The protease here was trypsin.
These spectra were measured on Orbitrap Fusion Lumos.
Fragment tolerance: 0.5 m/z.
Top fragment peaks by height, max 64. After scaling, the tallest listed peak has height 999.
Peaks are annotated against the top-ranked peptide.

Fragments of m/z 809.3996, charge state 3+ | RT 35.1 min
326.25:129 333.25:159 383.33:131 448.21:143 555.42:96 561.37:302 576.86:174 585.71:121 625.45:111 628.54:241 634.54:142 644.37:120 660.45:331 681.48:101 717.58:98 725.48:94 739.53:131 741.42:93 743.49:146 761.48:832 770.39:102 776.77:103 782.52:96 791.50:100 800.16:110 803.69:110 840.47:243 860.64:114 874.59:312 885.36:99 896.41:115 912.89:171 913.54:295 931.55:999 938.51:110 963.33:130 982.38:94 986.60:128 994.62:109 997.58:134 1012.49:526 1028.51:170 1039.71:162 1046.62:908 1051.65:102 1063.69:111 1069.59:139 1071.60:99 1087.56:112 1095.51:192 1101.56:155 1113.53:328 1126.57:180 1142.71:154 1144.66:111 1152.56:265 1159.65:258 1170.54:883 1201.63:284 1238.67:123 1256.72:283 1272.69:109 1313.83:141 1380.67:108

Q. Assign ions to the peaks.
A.
333.25	y3
448.21	y4
561.37	y5
576.86	b12-H2O^2
625.45	b13-H2O^2
634.54	b13^2
660.45	y6
725.48	b7
739.53	b15-H2O^2
743.49	y7-H2O
761.48	y7
776.77	y23^3 or b16^2
803.69	precursor-H2O^3
840.47	b8
874.59	y8
913.54	y9-H2O
931.55	y9
1012.49	b10
1046.62	y10
1095.51	b11-H2O
1113.53	b11
1126.57	b23^2 or y22-H2O^2
1142.71	y11-NH3
1152.56	b12-H2O
1159.65	y11
1170.54	b12
1256.72	y12
1313.83	y13
1380.67	b14

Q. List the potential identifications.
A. VGEARDPDGDTGPLDGLTVLDASR (confidence 99%)

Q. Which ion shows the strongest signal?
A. The m/z 931.55 peak is y9, meaning the last 9 residues (GLTVLDASR), charge 1+.

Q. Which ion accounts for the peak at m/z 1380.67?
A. m/z 1380.67: b14, the first 14 residues (VGEARDPDGDTGPL), charge 1+.

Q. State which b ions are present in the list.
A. b7, b8, b10, b11, b12, b13 and b14.

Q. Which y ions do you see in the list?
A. y3, y4, y5, y6, y7, y8, y9, y10, y11, y12 and y13.